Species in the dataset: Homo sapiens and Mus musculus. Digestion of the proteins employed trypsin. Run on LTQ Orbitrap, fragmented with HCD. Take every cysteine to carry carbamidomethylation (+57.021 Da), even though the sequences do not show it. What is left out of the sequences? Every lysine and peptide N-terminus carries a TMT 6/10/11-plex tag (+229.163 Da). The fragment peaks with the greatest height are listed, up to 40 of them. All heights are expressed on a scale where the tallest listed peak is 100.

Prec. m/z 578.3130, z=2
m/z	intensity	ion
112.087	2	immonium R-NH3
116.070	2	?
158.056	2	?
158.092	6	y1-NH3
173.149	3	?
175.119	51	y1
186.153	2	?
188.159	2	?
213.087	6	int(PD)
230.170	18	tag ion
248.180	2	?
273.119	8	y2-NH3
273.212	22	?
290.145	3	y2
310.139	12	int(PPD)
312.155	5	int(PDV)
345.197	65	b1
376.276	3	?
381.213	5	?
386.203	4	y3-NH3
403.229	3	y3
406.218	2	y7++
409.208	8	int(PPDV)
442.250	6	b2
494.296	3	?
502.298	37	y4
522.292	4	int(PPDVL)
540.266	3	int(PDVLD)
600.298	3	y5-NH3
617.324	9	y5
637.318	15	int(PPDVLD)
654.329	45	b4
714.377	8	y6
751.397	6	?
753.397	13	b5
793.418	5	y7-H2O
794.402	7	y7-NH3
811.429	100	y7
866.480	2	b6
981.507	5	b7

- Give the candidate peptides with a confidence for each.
  DPPDVLDR, probability 99%

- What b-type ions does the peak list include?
  b1, b2, b4, b5, b6 and b7.